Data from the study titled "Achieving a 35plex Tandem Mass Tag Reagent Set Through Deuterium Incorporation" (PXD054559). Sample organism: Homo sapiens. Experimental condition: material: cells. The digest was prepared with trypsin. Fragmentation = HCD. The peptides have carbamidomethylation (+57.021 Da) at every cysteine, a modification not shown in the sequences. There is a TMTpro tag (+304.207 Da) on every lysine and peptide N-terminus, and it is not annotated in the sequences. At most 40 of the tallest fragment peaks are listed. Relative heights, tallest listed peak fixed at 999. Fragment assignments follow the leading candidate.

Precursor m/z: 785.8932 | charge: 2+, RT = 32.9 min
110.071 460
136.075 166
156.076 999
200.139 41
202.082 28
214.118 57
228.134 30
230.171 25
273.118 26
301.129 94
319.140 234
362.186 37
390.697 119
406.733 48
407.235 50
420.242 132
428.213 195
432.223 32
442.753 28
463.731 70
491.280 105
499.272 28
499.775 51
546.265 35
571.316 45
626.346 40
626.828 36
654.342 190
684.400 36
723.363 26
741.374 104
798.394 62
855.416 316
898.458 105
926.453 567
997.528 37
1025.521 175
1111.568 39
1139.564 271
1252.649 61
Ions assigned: y1 +H = 156.076; y2 +Y = 319.140; y3 +L = 432.223; y4 +N = 546.265; b1 +D = 420.242; b2 +A = 491.280; b3 +Y = 654.342; b4 +S = 741.374; b5 +G = 798.394; b6 +G = 855.416; b7 +A = 926.453; b8 +V = 1025.521; b9 +N = 1139.564; b10 +L = 1252.649; y2-H2O = 301.129; b4-H2O = 723.363; a3 = 626.346; a7 = 898.458; a8 = 997.528; a9 = 1111.568; int. NL-CO = 200.139; int. SGG = 202.082; int. VN = 214.118; int. NL = 228.134; int. SGGA = 273.118; immonium H = 110.071; immonium Y = 136.075
Plausible peptides:
* DAYSGGAVNLYH [99%]
PTMs: only the fixed ones; Elemental formula: C64[13C]7H104N16[15N]2O22; Matched intensity: 85%; Bonds covered: 11 of 11; Protein: Proteasome subunit beta type-5 (PSMB5, P28074); Protein positions: 226-237; Organism: Homo sapiens